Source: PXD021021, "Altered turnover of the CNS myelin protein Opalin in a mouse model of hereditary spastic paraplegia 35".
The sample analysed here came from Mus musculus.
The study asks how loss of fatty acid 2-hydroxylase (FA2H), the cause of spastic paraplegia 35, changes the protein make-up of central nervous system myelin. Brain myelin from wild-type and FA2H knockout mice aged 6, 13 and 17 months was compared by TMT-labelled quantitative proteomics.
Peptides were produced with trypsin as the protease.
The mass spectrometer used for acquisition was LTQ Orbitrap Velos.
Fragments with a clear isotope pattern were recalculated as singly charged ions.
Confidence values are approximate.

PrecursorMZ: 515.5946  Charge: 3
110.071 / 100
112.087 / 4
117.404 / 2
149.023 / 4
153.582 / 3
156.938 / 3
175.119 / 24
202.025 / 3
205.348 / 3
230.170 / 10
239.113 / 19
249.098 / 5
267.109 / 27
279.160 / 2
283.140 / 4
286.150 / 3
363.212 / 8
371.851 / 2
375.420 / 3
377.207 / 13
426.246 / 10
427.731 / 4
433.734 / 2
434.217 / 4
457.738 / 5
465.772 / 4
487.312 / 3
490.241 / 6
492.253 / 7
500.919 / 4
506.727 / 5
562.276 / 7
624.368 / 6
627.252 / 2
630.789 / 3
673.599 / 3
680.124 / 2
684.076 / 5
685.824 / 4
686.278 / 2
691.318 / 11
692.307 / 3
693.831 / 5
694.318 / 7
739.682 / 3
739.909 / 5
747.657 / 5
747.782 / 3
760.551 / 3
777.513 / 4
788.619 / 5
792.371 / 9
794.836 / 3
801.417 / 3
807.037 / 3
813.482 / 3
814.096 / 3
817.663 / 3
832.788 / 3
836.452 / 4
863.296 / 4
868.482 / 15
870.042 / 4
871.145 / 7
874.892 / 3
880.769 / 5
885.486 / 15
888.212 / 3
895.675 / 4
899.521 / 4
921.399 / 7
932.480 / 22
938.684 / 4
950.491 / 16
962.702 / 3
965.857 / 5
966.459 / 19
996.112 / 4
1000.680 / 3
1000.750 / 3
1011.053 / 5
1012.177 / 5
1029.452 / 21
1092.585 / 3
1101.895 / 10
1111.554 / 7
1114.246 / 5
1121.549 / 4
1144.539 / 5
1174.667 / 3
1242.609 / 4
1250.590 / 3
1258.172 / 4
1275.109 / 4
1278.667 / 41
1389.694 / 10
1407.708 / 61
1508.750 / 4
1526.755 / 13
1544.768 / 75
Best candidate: HEK[+229.1629]ETEQMQR
ID confidence: very strong
Alternatives: n/a
Formula: C60[13C]4H106N19[15N]O22S
Monoisotopic mass: 1543.7616 Da
Error: +0.3 ppm
Bond coverage: 9 of 9
Source protein: STE20-like serine/threonine-protein kinase (Slk, O54988)
Taxon: Mus musculus
Matched peaks: 110.07: H immonium, 112.09: R-NH3 immonium, 175.12: y1, 230.17: intact tag, 239.11: a2, 249.10: b2-H2O, 267.11: b2, 286.15: y2-NH3, 377.21: b4++, 427.73: b5++, 434.22: y3, 492.25: b6++, 562.28: y4, 624.37: b3, 685.82: b9++, 691.32: y5, 792.37: y6, 836.45: b5-H2O, 921.40: y7, 1111.55: b7, 1242.61: b8, 1278.67: y8, 1389.69: y9-H2O, 1407.71: y9, 1544.77: parent